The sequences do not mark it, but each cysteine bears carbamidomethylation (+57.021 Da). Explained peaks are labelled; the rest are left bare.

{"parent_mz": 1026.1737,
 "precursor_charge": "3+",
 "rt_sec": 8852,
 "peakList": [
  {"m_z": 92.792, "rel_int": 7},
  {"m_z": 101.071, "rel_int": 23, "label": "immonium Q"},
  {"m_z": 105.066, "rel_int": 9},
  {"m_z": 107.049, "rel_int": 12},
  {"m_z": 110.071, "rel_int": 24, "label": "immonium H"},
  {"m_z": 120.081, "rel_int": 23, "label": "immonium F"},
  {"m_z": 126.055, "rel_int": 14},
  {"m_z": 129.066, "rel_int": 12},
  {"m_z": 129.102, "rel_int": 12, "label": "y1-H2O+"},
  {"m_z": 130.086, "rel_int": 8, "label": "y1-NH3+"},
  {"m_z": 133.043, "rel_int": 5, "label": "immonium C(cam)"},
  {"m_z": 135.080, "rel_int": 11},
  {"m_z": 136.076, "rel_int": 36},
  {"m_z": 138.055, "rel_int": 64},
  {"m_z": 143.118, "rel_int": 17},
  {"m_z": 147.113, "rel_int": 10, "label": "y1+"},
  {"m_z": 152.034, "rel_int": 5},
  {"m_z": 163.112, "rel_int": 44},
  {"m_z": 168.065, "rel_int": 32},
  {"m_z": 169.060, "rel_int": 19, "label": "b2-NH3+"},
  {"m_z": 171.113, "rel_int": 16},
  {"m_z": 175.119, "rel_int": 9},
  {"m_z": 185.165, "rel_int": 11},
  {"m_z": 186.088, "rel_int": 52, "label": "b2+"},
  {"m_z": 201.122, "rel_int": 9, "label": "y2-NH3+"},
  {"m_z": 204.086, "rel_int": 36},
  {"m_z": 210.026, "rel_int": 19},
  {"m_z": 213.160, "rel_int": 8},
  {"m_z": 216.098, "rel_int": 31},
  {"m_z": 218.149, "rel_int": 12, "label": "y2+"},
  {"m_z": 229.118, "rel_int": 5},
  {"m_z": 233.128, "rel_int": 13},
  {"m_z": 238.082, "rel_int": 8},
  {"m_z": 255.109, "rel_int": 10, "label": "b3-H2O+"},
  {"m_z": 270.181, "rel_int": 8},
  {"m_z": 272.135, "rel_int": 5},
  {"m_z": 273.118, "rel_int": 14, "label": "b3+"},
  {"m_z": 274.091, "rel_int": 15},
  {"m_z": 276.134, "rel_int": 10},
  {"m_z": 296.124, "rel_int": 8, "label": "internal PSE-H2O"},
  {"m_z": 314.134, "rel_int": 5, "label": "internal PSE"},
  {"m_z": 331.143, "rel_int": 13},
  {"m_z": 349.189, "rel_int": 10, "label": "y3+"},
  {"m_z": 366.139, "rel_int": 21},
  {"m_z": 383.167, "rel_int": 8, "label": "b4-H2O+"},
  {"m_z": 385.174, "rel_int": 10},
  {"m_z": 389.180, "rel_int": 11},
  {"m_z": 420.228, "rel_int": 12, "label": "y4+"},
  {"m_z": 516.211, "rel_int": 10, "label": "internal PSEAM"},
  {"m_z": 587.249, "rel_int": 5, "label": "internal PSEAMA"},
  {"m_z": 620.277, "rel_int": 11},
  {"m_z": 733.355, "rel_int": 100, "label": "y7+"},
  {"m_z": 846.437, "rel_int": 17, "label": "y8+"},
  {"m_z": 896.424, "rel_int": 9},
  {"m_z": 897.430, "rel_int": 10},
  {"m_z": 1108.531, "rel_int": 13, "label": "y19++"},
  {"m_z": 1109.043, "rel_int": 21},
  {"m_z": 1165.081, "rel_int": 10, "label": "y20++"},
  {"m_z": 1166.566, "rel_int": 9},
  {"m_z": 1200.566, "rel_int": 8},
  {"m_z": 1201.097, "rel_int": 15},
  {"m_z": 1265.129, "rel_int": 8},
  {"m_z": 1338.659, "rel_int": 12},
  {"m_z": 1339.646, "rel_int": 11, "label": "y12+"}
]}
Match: GQSQFQALCFVTQLQHNEIIPSEAMAK isolated at M+1
How sure: 60%
Next best: GQSQFQALCFVTQLQ(+0.98)HNEIIPSEAMAK (prob. 10%); GQSQFQALCFVTQ(+0.98)LQHNEIIPSEAMAK (prob. 10%); GQSQFQ(+0.98)ALCFVTQLQHNEIIPSEAMAK (prob. 5%)
Measured neutral mass: 3075.499 Da (M+1 peak)

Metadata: Species: Homo sapiens. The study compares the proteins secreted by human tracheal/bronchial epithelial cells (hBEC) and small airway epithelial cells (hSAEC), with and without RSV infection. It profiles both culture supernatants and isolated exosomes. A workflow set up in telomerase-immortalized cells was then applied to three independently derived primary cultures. The enzyme used for digestion was trypsin. Which fragmentation method? HCD.